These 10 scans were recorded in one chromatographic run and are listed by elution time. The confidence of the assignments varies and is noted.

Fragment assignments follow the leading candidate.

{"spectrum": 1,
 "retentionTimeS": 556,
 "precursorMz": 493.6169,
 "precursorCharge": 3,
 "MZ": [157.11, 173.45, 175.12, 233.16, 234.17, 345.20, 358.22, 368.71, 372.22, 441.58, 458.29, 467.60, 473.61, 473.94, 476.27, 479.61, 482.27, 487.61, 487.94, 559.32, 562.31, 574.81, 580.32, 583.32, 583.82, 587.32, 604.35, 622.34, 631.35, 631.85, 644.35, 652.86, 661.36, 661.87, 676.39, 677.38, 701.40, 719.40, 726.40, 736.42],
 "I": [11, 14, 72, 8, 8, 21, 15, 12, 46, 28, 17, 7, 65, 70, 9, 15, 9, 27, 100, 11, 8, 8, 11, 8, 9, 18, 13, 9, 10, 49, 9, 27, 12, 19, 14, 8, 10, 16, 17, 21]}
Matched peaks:
* 175.12 = y1
* 736.42 = y6
* 368.71 = y6^2+
* 345.20 = b1
* 458.29 = b2
* 587.32 = b3
* 372.22 = b4^2+
* 574.81 = b8^2+
* 652.86 = b9^2+
* 157.11 = y1-H2O
* 622.34 = y5-NH3
* 719.40 = y6-NH3
* 726.40 = b4-NH3
* 644.35 = b9-NH3^2+
* 559.32 = a3
* 487.61 = p-H2O^3+
* 487.94 = p-NH3^3+
* 562.31 = internal PPPNR
Best candidate: (tmt)-DIERPPPNRR (secure, 99%)
Precursor mass error: -1.9 ppm | Precursor neutral mass: 1477.829 Da

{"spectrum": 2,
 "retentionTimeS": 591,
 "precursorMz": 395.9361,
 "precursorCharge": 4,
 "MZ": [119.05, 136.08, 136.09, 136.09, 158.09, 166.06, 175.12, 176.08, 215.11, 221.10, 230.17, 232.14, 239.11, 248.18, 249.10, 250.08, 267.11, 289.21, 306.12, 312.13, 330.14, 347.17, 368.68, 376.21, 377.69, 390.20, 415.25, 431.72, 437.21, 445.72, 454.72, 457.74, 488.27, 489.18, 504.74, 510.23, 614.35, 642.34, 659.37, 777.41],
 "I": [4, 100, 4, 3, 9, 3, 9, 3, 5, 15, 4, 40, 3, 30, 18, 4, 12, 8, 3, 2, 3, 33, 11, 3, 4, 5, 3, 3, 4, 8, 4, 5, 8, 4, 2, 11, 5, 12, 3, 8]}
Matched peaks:
* 175.12 = y1
* 232.14 = y2
* 347.17 = y3
* 510.23 = y4
* 377.69 = b5^2+
* 454.72 = b7^2+
* 158.09 = y1-NH3
* 215.11 = y2-NH3
* 330.14 = y3-NH3
* 368.68 = b5-H2O^2+
* 445.72 = b7-H2O^2+
* 136.08 = imm(Y)
* 230.17 = whole tag
Best candidate: (tmt)-EHGNSPGYYDGR (secure, 99%)
Precursor mass error: -4.1 ppm | Precursor neutral mass: 1579.715 Da

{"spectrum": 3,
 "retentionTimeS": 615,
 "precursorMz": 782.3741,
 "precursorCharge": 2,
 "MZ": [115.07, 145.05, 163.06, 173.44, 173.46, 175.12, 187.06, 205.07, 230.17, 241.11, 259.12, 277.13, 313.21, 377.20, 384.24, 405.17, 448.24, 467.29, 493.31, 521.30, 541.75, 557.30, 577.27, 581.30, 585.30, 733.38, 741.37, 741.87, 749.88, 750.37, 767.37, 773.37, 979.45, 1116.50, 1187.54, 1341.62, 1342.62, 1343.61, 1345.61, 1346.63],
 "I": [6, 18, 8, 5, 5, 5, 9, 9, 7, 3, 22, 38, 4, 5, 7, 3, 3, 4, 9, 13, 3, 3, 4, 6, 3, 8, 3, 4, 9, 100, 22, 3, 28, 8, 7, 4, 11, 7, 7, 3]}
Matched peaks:
* 175.12 = y1
* 581.30 = y5
* 767.37 = y7
* 979.45 = y9
* 1116.50 = y10
* 1187.54 = y11
* 377.20 = b1
* 448.24 = b2
* 585.30 = b3
* 384.24 = b2-CH4SO
* 521.30 = b3-CH4SO
* 733.38 = b5-CH4SO
* 557.30 = a3
* 750.37 = p-CH4SO^2+
* 773.37 = p-H2O^2+
* 230.17 = whole tag
Best candidate: (tmt)-M(ox)AHPDGEYATAR (secure, 99%)
Precursor mass error: -0.9 ppm | Precursor neutral mass: 1562.734 Da

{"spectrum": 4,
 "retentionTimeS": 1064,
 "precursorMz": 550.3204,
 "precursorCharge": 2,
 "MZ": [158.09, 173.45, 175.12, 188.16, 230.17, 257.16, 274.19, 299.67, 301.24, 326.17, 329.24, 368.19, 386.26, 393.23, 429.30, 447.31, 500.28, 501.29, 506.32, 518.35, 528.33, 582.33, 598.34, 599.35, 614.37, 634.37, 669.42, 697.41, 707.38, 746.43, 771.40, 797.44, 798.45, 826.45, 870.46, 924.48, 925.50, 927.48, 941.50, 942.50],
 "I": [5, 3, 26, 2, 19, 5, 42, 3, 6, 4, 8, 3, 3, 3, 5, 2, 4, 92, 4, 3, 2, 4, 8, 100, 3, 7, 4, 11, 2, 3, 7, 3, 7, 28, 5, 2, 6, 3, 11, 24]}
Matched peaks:
* 175.12 = y1
* 274.19 = y2
* 599.35 = y5
* 771.40 = y7
* 329.24 = b1
* 386.26 = b2
* 501.29 = b3
* 598.34 = b4
* 697.41 = b5
* 826.45 = b6
* 158.09 = y1-NH3
* 257.16 = y2-NH3
* 582.33 = y5-NH3
* 301.24 = a1
* 669.42 = a5
* 798.45 = a6
* 326.17 = internal PVE
* 230.17 = whole tag
Best candidate: (tmt)-VGDPVEVR (secure, 99%)
Precursor mass error: +2.4 ppm | Precursor neutral mass: 1098.626 Da

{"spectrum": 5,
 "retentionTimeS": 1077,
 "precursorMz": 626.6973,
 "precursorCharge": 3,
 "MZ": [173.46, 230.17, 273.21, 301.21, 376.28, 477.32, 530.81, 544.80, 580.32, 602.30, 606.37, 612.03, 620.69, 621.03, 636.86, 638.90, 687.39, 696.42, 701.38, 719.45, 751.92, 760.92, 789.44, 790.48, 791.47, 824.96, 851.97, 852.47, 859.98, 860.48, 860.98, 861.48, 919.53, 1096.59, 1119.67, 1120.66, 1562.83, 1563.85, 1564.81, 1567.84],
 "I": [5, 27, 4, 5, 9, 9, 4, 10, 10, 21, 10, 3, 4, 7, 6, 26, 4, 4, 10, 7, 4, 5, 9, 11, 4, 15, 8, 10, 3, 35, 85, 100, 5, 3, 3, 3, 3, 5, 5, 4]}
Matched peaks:
* 376.28 = y1
* 477.32 = y2
* 606.37 = y3
* 719.45 = y4
* 790.48 = y5
* 919.53 = y6
* 638.90 = y7^2+
* 789.44 = y10^2+
* 301.21 = b1
* 602.30 = b4
* 544.80 = b6^2+
* 580.32 = b7^2+
* 636.86 = b8^2+
* 701.38 = b9^2+
* 273.21 = a1
* 620.69 = p-H2O^3+
* 621.03 = p-NH3^3+
* 230.17 = whole tag
Best candidate: (tmt)-AGEDK(tmt)EALETK(tmt) (secure, 99%)
Precursor mass error: -0.7 ppm | Precursor neutral mass: 1877.070 Da

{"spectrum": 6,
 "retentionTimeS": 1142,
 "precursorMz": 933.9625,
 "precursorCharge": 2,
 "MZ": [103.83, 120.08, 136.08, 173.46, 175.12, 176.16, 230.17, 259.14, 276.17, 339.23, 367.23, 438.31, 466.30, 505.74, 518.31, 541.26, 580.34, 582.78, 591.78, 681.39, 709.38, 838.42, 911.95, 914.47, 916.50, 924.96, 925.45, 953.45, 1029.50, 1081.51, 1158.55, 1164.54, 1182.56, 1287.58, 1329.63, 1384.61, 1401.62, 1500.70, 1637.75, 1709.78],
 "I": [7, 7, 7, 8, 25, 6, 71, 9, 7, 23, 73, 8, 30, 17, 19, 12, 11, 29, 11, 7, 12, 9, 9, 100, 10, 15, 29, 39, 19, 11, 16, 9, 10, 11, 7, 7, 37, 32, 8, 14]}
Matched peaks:
* 175.12 = y1
* 276.17 = y2
* 914.47 = y8
* 1029.50 = y9
* 1158.55 = y10
* 1287.58 = y11
* 1401.62 = y12
* 1500.70 = y13
* 367.23 = b1
* 466.30 = b2
* 580.34 = b3
* 709.38 = b4
* 838.42 = b5
* 953.45 = b6
* 505.74 = b7^2+
* 1081.51 = b8
* 541.26 = b8^2+
* 1182.56 = b9
* 591.78 = b9^2+
* 1329.63 = b10
* 259.14 = y2-NH3
* 1384.61 = y12-NH3
* 1164.54 = b9-H2O
* 582.78 = b9-H2O^2+
* 339.23 = a1
* 438.31 = a2
* 681.39 = a4
* 924.96 = p-H2O^2+
* 925.45 = p-NH3^2+
* 120.08 = imm(F)
* 136.08 = imm(Y)
* 230.17 = whole tag
Best candidate: (tmt)-HVNEEDGATFYVTR (secure, 99%)
Precursor mass error: -0.3 ppm | Precursor neutral mass: 1865.910 Da

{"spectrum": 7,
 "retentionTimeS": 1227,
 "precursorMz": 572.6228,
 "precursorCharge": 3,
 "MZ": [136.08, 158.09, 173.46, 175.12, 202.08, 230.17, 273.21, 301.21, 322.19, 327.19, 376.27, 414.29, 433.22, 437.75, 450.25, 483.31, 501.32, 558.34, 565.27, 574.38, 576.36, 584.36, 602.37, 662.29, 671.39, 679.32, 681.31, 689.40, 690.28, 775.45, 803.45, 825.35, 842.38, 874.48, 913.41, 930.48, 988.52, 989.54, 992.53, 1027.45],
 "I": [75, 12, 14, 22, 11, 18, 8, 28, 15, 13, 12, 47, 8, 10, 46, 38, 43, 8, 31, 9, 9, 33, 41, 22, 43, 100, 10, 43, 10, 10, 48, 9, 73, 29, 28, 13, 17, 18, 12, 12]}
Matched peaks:
* 175.12 = y1
* 322.19 = y2
* 450.25 = y3
* 565.27 = y4
* 679.32 = y5
* 842.38 = y6
* 913.41 = y7
* 1027.45 = y8
* 301.21 = b1
* 414.29 = b2
* 501.32 = b3
* 602.37 = b4
* 689.40 = b5
* 803.45 = b6
* 874.48 = b7
* 158.09 = y1-NH3
* 433.22 = y3-NH3
* 662.29 = y5-NH3
* 825.35 = y6-NH3
* 483.31 = b3-H2O
* 584.36 = b4-H2O
* 671.39 = b5-H2O
* 273.21 = a1
* 574.38 = a4
* 775.45 = a6
* 202.08 = internal SN
* 136.08 = imm(Y)
* 230.17 = whole tag
Best candidate: (tmt)-AISTSNAYNDQFR (secure, 99%)
Precursor mass error: -0.7 ppm | Precursor neutral mass: 1714.847 Da

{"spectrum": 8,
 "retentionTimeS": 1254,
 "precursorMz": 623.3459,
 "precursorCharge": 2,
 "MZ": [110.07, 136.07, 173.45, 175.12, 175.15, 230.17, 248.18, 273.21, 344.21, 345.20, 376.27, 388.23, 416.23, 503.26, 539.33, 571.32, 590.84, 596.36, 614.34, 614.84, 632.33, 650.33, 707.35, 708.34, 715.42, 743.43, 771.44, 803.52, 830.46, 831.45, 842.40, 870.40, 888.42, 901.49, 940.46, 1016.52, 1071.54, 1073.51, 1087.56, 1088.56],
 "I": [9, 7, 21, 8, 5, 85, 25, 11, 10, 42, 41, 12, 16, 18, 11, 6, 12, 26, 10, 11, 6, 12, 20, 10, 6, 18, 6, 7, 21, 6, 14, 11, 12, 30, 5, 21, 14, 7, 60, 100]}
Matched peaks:
* 376.27 = y1
* 596.36 = y3
* 743.43 = y4
* 830.46 = y5
* 901.49 = y6
* 345.20 = b1
* 416.23 = b2
* 503.26 = b3
* 650.33 = b4
* 707.35 = b5
* 388.23 = a2
* 614.34 = p-H2O^2+
* 136.07 = imm(Y)
* 230.17 = whole tag
* 614.84 = p-H2O^2+ iso1
Best candidate: (tmt)-DASFGYK(tmt) (secure, 99%)
Precursor mass error: -2.8 ppm | Precursor neutral mass: 1244.677 Da

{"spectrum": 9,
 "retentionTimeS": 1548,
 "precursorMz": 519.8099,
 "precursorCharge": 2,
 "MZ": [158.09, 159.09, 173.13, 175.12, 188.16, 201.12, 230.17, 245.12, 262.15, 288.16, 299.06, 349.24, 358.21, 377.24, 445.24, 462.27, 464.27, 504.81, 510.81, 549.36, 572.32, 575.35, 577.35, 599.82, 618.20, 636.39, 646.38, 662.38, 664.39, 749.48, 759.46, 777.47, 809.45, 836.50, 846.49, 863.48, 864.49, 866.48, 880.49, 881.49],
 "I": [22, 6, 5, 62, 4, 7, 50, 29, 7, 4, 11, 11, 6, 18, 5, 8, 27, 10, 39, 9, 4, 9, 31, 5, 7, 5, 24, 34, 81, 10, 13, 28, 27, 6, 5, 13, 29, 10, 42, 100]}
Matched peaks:
* 175.12 = y1
* 262.15 = y2
* 462.27 = y4
* 575.35 = y5
* 662.38 = y6
* 377.24 = b1
* 464.27 = b2
* 577.35 = b3
* 664.39 = b4
* 777.47 = b5
* 158.09 = y1-NH3
* 245.12 = y2-NH3
* 358.21 = y3-NH3
* 445.24 = y4-NH3
* 646.38 = b4-H2O
* 759.46 = b5-H2O
* 846.49 = b6-H2O
* 349.24 = a1
* 549.36 = a3
* 636.39 = a4
* 749.48 = a5
* 510.81 = p-H2O^2+
* 173.13 = internal SI-CO
* 201.12 = internal SI
* 288.16 = internal SIS
* 230.17 = whole tag
Best candidate: (tmt)-FSISLSR (uncertain, 50%) / (tmt)-FSLSLSR (uncertain, 50%)
The I/L forms fit the peaks equally well.
Precursor neutral mass: 1037.605 Da

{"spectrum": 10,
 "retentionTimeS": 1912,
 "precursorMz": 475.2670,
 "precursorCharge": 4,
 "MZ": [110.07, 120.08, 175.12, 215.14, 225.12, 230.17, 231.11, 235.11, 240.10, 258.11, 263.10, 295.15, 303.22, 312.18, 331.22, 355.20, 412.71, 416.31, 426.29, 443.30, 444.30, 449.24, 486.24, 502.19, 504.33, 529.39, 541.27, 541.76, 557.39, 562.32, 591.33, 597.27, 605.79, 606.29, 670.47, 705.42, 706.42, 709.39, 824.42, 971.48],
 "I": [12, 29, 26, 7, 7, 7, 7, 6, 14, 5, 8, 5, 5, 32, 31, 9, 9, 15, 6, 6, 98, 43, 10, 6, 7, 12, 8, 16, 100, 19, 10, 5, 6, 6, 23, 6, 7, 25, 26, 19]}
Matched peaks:
* 175.12 = y1
* 312.18 = y2
* 449.24 = y3
* 225.12 = y3^2+
* 562.32 = y4
* 709.39 = y5
* 355.20 = y5^2+
* 824.42 = y6
* 412.71 = y6^2+
* 971.48 = y7
* 486.24 = y7^2+
* 331.22 = b1
* 444.30 = b2
* 557.39 = b3
* 670.47 = b4
* 295.15 = y2-NH3
* 541.27 = y8-H2O^2+
* 541.76 = y8-NH3^2+
* 605.79 = y9-H2O^2+
* 426.29 = b2-H2O
* 303.22 = a1
* 416.31 = a2
* 529.39 = a3
* 235.11 = internal FD-CO
* 263.10 = internal FD
* 110.07 = imm(H)
* 120.08 = imm(F)
* 230.17 = whole tag
* 606.29 = y9-H2O^2+ iso1
Best candidate: (tmt)-TLLLEQFDFLHHR (secure, 99%)
Precursor mass error: -1.3 ppm | Precursor neutral mass: 1897.039 Da

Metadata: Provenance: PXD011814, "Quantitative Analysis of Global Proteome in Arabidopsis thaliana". The sample comes from Arabidopsis thaliana. Liquid nitrogen grinding, urea lysis, TCA precipitation, trypsin digestion, TMT 6-plex labelling, high pH RP-HPLC into 18 fractions, nanoLC-MS/MS on Q Exactive with EASY-nLC 1000. The sample: material: seedling. Digest: trypsin. Instrument and fragmentation method: Q Exactive, HCD.